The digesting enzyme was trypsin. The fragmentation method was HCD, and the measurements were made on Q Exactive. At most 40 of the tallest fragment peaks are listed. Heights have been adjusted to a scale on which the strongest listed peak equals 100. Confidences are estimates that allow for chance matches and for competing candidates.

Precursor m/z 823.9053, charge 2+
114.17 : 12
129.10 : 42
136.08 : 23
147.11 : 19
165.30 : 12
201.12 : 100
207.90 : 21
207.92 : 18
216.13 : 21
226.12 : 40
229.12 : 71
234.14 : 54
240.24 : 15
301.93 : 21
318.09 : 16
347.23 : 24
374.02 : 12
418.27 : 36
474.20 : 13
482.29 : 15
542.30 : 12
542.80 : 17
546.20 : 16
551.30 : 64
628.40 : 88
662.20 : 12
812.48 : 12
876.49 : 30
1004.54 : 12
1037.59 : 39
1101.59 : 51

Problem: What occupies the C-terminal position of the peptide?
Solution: Lysine [K].

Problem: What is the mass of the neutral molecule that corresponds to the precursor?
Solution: 1645.796 Da [(m/z − 1.00728) × 2].

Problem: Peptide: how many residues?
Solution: It contains 15 residues.

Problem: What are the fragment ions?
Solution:
147.11 → y1
234.14 → y2
347.23 → y3
418.27 → y4
628.40 → y6
876.49 → y8
1004.54 → y9
1101.59 → y10
551.30 → y10++
229.12 → b2
546.20 → b5
129.10 → y1-H2O
216.13 → y2-H2O
542.30 → y10-H2O++
542.80 → y10-NH3++
201.12 → a2
226.12 → internal-PQ
318.09 → internal-SDD
474.20 → internal-PQTM[Oxidation]
482.29 → internal-PIALS

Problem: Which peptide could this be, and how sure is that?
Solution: VESDDPQTM[Oxidation]PIALSK, 0.99

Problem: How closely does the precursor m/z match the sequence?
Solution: Taking 823.9007 as the calculated m/z, the error equals +5.5 ppm.